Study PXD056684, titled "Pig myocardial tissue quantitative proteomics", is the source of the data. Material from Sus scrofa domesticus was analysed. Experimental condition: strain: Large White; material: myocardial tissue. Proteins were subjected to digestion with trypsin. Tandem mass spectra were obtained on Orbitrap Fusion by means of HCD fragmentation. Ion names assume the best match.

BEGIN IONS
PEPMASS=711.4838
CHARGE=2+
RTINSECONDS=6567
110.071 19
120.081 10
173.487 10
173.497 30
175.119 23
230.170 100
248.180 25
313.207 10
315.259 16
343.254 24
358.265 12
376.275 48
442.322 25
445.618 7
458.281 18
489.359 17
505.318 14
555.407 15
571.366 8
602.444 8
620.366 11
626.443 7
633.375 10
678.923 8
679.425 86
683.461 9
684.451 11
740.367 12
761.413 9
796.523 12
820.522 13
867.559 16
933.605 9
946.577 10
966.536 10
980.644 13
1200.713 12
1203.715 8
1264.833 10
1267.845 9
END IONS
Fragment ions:
| m/z | ion |
|---|---|
| 110.071 | H immonium |
| 230.170 | whole tag |
| 315.259 | a1 |
| 343.254 | b1 |
| 358.265 | y1-18 |
| 376.275 | y1 |
| 442.322 | b2 |
| 489.359 | y2 |
| 555.407 | b3 |
| 602.444 | y3 |
| 626.443 | b4 |
| 683.461 | b5 |
| 796.523 | y5 |
| 820.522 | b6 |
| 867.559 | y6 |
| 933.605 | b7 |
| 980.644 | y7 |
Interpretation: [TMT6plex]-LVIAGHLLK[TMT6plex] (99%)
Mods: a TMT 6/10/11-plex tag on the N-terminus and a TMT 6/10/11-plex tag on K9; Elemental formula: C62[13C]8H122N14[15N]2O14; Error: -0.4 ppm; Intensity explained: 50%; Neutral mass: 1420.953 Da